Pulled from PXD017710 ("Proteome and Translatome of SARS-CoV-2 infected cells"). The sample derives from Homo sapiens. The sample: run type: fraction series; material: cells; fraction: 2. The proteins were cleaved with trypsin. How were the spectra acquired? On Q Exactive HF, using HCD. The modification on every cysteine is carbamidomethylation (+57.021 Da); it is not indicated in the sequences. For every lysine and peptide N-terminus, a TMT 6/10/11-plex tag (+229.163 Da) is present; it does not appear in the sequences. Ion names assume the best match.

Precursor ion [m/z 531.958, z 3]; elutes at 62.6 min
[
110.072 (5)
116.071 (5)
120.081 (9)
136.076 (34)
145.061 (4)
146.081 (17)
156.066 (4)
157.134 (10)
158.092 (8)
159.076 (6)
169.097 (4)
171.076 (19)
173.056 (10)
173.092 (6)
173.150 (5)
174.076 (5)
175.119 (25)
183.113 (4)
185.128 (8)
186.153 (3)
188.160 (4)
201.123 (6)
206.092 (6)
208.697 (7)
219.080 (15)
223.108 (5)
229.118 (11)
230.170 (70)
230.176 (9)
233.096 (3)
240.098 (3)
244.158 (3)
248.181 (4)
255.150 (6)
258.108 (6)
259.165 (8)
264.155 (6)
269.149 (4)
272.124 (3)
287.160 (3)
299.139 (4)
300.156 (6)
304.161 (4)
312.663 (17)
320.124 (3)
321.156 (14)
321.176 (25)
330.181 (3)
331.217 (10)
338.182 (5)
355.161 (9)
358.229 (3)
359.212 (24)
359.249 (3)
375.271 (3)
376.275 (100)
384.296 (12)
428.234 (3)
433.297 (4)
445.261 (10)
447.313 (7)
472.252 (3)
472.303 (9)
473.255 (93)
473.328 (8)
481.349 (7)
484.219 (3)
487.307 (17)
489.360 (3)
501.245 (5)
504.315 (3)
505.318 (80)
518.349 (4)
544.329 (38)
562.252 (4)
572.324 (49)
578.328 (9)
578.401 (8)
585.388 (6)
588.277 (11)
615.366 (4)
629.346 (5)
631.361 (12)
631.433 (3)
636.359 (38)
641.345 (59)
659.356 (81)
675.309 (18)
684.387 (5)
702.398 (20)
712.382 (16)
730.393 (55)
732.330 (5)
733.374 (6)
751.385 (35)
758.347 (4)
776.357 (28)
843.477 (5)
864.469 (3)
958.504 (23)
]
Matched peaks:
376.275: y(1)
505.318: y(2)
636.359: y(3)
751.385: y(4)
864.469: y(5)
359.212: b(1)
473.255: b(2)
572.324: b(3)
659.356: b(4)
730.393: b(5)
843.477: b(6)
958.504: b(7)
359.249: y(1)-NH3
487.307: y(2)-H2O
244.158: y(2)-H2O++
733.374: y(4)-H2O
641.345: b(4)-H2O
712.382: b(5)-H2O
331.217: a(1)
445.261: a(2)
544.329: a(3)
631.361: a(4)
702.398: a(5)
157.134: internal AL-CO
159.076: internal SA
185.128: internal AL
201.123: internal LD-CO
229.118: internal LD
300.156: internal ALD
230.170: tag ion
Suggested sequence: ENVSALDMEK
Match probability: 0.99
Not ruled out: none
Explained intensity: 63%
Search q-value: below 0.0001
Order not fixed by the main ion series: none